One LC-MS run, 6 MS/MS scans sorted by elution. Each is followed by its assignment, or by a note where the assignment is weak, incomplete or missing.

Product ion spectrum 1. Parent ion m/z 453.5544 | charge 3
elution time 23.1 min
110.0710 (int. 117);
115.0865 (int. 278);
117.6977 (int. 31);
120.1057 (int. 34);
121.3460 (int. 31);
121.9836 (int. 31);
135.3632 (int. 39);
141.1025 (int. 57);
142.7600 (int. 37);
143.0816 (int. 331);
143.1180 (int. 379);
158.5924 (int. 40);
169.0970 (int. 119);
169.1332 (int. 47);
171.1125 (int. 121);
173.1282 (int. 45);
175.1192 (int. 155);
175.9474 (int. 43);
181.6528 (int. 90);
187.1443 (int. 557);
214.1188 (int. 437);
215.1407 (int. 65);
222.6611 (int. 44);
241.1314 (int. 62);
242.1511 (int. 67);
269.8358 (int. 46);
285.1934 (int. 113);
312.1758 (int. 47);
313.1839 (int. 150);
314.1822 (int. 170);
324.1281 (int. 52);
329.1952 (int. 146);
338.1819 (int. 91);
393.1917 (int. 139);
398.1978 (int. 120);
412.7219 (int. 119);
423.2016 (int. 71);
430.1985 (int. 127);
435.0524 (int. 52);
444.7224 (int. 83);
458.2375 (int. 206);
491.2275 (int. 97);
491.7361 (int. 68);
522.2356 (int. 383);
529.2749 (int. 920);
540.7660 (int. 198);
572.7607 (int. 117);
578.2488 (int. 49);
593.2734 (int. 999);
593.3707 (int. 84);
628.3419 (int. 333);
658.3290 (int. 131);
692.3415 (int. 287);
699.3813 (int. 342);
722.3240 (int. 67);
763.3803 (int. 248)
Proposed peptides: {"TIVADHQQSGM(+15.99)R": 0.90}
Modifications: oxidation on M11
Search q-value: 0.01
Identified fragments: 110.0710 (imm H) | 175.1192 (y1) | 187.1443 (a2) | 215.1407 (b2) | 398.1978 (y7-CH4SO(2+)) | 430.1985 (y7(2+)) | 540.7660 (y10-CH4SO(2+)) | 572.7607 (y10(2+)) | 658.3290 (y6-CH4SO) | 722.3240 (y6)
Likely also present: AAAVAEAM(+15.99)R, charge 2, m/z 453.23; its peaks: 143.0816 (b2) | 214.1188 (b3) | 393.1917 (y3) | 522.2356 (y4) | 593.2734 (y5) | 692.3415 (y6) | 763.3803 (y7)

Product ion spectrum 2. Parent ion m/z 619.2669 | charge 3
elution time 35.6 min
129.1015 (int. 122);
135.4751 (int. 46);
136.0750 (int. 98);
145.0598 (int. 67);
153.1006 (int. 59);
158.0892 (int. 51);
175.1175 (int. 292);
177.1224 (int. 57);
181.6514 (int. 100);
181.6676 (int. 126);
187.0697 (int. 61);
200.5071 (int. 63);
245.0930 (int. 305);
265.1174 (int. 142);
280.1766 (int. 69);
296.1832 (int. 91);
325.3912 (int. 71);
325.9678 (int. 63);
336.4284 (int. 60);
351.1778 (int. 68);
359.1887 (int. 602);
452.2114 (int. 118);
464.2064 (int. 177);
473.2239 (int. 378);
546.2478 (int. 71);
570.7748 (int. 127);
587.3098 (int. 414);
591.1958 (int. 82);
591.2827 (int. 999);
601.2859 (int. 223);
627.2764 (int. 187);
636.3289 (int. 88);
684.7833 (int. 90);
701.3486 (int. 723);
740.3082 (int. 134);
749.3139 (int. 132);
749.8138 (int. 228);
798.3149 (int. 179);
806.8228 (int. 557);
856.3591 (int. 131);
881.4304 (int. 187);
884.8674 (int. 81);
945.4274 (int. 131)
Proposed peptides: {"SGVDEDYHRGESAYDR": 0.90}
Modifications: none
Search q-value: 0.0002
Identified fragments: 136.0750 (imm Y) | 145.0598 (b2) | 158.0892 (y1-NH3) | 175.1175 (y1) | 627.2764 (y10(2+)) | 684.7833 (y11(2+)) | 740.3082 (y6) | 749.3139 (y12(2+)) | 749.8138 (y12(2+) M+1) | 798.3149 (y13-NH3(2+)) | 806.8228 (y13(2+)) | 856.3591 (y14(2+)) | 884.8674 (y15(2+))

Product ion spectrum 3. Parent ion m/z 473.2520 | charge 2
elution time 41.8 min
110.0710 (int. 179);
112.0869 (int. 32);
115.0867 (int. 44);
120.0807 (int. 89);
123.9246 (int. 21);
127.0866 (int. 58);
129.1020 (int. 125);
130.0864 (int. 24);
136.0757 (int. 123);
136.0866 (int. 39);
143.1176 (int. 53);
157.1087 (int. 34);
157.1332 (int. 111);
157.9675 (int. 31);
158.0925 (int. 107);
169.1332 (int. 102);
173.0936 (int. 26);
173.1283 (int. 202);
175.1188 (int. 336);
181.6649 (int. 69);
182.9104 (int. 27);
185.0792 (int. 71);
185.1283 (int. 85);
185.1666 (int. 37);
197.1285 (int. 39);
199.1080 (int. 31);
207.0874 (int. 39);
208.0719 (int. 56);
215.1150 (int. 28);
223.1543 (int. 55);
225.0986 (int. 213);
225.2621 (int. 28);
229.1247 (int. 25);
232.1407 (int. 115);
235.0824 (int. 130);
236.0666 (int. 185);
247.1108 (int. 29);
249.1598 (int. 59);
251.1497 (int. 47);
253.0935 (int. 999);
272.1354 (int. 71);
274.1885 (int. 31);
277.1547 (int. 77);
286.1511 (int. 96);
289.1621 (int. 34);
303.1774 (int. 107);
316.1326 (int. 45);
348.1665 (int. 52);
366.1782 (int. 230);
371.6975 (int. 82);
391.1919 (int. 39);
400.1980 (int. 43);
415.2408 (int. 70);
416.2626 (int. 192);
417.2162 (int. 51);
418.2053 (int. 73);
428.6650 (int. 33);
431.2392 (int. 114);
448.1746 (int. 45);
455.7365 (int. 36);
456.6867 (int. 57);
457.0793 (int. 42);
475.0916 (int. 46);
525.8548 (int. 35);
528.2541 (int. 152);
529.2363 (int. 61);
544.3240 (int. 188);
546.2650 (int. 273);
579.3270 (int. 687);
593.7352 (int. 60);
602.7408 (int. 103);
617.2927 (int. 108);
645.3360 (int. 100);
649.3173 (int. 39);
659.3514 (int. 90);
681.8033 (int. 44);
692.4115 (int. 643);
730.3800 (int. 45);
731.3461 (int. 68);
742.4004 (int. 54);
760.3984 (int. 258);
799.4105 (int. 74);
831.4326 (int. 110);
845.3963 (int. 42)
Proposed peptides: {"DHLYIAGR with an M+1 precursor": 0.90}
Modifications: none
Identified fragments: 110.0710 (imm H) | 112.0869 (imm R-NH3) | 136.0757 (imm Y) | 157.1087 (y1-H2O) | 157.1332 (int IA-CO) | 158.0925 (y1-NH3) | 175.1188 (y1) | 185.1283 (int IA) | 215.1150 (y2-NH3) | 223.1543 (int HL-CO) | 225.0986 (a2) | 232.1407 (y2) | 235.0824 (b2-H2O) | 249.1598 (int LY-CO) | 251.1497 (int HL) | 253.0935 (b2) | 277.1547 (int LY) | 286.1511 (y3-NH3) | 303.1774 (y3) | 348.1665 (b3-H2O) | 366.1782 (b3) | 415.2408 (y7(2+)) | 416.2626 (y4) | 529.2363 (b4) | 579.3270 (y5) | 692.4115 (y6)
Likely also present: FGPVQADGR, charge 2, m/z 473.74; its peaks: 418.2053 (y4) | 546.2650 (y5) | 645.3360 (y6) | 799.4105 (y8)

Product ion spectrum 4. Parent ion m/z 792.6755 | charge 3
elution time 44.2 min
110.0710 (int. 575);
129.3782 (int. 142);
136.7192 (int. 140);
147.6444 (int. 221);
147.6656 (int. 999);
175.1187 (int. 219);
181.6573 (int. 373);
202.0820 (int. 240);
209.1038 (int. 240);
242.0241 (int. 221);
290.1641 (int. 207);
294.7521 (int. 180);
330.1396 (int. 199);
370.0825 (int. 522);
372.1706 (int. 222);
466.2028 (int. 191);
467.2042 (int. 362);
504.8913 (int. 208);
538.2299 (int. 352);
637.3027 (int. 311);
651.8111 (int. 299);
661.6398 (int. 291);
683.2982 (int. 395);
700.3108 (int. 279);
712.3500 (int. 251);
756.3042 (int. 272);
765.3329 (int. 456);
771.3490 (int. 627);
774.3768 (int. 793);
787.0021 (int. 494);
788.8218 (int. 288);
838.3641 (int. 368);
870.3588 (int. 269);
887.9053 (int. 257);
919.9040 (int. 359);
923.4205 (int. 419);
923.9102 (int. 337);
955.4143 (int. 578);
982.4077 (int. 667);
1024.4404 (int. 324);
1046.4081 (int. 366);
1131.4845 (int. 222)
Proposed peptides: {"NSGAHAVVEGVGDHGC(+57.02)EYM(+15.99)TGGR": 0.90}
Modifications: carbamidomethylation on C16 and oxidation on M19
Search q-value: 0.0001
Identified fragments: 110.0710 (imm H) | 175.1187 (y1) | 202.0820 (b2) | 330.1396 (b4) | 467.2042 (b5) | 538.2299 (b6) | 637.3027 (b7) | 700.3108 (y6) | 756.3042 (y14(2+)) | 765.3329 (b16-H2O(2+)) | 787.0021 (prec-NH3(3+)) | 838.3641 (y16-CH4SO(2+)) | 870.3588 (y16(2+)) | 919.9040 (y17(2+)) | 955.4143 (y18(2+)) | 982.4077 (y9-CH4SO) | 1046.4081 (y9) | 1131.4845 (y22(2+))

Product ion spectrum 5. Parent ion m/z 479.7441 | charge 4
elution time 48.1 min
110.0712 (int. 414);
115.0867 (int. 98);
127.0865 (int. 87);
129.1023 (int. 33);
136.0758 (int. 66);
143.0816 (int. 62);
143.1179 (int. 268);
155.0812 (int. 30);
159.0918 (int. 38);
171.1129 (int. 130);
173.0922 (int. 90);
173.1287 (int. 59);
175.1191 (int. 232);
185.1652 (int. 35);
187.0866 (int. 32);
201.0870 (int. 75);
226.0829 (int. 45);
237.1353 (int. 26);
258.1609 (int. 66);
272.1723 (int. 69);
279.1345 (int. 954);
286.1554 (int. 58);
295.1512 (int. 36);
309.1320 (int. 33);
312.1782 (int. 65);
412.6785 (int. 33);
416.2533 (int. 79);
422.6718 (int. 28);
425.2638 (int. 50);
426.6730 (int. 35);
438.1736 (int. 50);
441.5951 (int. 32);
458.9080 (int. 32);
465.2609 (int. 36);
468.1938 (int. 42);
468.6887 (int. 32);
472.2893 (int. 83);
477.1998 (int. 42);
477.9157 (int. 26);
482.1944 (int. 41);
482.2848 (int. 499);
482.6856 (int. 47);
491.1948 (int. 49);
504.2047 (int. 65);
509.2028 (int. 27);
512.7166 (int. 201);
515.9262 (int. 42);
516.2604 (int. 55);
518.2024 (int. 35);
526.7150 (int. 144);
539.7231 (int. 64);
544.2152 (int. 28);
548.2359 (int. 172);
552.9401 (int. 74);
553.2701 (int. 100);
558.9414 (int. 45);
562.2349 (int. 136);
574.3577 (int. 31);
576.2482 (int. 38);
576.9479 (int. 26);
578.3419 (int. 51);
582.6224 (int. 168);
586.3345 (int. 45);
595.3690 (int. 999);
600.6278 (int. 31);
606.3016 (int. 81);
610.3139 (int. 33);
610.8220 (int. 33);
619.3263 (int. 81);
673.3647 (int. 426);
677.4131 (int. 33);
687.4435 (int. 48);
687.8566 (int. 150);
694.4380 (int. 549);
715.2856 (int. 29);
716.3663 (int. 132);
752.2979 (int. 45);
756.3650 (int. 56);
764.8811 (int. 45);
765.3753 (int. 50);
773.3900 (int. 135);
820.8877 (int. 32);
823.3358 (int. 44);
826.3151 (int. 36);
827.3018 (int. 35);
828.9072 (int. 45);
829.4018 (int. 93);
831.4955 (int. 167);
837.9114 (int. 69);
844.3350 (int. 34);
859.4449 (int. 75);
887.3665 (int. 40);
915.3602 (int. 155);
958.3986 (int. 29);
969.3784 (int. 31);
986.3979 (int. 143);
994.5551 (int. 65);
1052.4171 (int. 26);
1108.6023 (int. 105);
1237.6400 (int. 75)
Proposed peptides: {"VAAENGHENYHVLGLHR": 0.99}
Modifications: none
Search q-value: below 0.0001
Identified fragments: 110.0712 (imm H) | 115.0867 (int AA-CO) | 136.0758 (imm Y) | 143.0816 (int AA) | 143.1179 (a2) | 171.1129 (b2) | 173.0922 (int AE-CO) | 175.1191 (y1) | 201.0870 (int AE) | 237.1353 (int HV) | 295.1512 (y2-NH3) | 309.1320 (int NGH) | 312.1782 (y2) | 416.2533 (y7(2+)) | 425.2638 (y3) | 438.1736 (int ENGH) | 458.9080 (y11(3+)) | 465.2609 (y4-NH3) | 477.9157 (y12(3+)) | 482.2848 (y4) | 515.9262 (y13(3+)) | 516.2604 (y13(3+) M+1) | 544.2152 (int HENY) | 558.9414 (y14(3+)) | 578.3419 (y5-NH3) | 582.6224 (y15(3+)) | 595.3690 (y5) | 606.3016 (y16(3+)) | 619.3263 (y10(2+)) | 677.4131 (y6-NH3) | 687.8566 (y11(2+)) | 694.4380 (y6) | 716.3663 (y12(2+)) | 764.8811 (y13-NH3(2+)) | 773.3900 (y13(2+)) | 828.9072 (y14-H2O(2+)) | 829.4018 (y14-NH3(2+)) | 831.4955 (y7) | 837.9114 (y14(2+)) | 994.5551 (y8) | 1108.6023 (y9) | 1237.6400 (y10)
Likely also present: VWSNPTVR, charge 2, m/z 479.76; its peaks: 286.1554 (b2) | 472.2893 (y4) | 586.3345 (y5) | 673.3647 (y6) | 859.4449 (y7)

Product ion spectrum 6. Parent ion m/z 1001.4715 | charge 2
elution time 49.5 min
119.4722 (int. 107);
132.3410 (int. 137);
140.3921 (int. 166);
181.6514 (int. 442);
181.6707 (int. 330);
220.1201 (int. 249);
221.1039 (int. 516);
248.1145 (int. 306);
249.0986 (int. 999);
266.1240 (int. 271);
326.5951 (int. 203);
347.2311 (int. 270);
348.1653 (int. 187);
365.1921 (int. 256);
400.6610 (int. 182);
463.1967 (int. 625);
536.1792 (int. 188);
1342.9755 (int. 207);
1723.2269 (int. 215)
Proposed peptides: {"QHVDAADDDGGTTSITATVK": 0.60, "something unlisted": 0.40}
Identified fragments: 248.1145 (b2-H2O) | 249.0986 (b2-NH3) | 266.1240 (b2) | 347.2311 (y3) | 348.1653 (b3-NH3) | 365.1921 (b3) | 463.1967 (b4-NH3)

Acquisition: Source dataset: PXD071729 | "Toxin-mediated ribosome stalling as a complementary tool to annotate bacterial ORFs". The material is from Mycobacterium tuberculosis H37Rv. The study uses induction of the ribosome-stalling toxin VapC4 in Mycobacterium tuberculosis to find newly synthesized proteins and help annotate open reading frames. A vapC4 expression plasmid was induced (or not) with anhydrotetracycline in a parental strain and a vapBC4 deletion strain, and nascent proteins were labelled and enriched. Protease: trypsin. Data acquired on Orbitrap Eclipse.